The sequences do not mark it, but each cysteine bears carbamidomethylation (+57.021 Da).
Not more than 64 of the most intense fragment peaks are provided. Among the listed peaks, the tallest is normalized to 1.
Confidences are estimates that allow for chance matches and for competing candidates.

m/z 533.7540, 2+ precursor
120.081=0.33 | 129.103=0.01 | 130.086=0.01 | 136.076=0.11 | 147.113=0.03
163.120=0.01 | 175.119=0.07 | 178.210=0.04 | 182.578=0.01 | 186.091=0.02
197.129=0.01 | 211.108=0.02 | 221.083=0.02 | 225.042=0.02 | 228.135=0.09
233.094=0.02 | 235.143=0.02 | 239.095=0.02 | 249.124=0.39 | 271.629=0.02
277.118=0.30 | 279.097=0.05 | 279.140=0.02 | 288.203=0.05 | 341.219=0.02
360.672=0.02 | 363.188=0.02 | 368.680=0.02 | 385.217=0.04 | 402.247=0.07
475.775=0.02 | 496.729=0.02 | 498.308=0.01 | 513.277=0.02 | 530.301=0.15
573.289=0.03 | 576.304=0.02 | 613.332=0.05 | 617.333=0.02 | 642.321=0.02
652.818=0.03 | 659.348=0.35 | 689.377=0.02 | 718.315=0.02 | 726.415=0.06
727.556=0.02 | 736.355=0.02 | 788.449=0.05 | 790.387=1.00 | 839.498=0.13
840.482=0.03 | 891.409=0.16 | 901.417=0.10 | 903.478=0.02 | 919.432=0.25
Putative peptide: FEMEQNLR 99%
Modifications: none; Formula: C45H71N13O15S; Monoisotopic mass: 1065.4913 Da; Error: +2.0 ppm; Intensity explained: 72%; Backbone bonds with an ion: 7 of 7; Source protein: Keratin, type I cytoskeletal 9 (KRT9, P35527); Protein positions: 243-250; Neutral mass: 1065.493 Da; Order taken from the database: none
Peak labels: imm F 120.081 | y1 175.119 | int. NL 228.135 | a2 249.124 | b2 277.118 | y2 288.203 | y3-NH3 385.217 | y3 402.247 | y4-NH3 513.277 | y4 530.301 | y5-NH3 642.321 | y5 659.348 | y6 790.387 | y7-H2O 901.417 | y7 919.432

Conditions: Species in the dataset: Spodoptera frugiperda and Trichoplusia ni. Sample conditions: strain: High Five; material: cells; extract: tryptic peptides, high pH reversed-phase prefractionated; method: MaxQuant Andromeda peak list, HCD FTMS. Proteins were digested with trypsin. Fragment m/z values are singly charged equivalents where a charge could be assigned, and as recorded otherwise.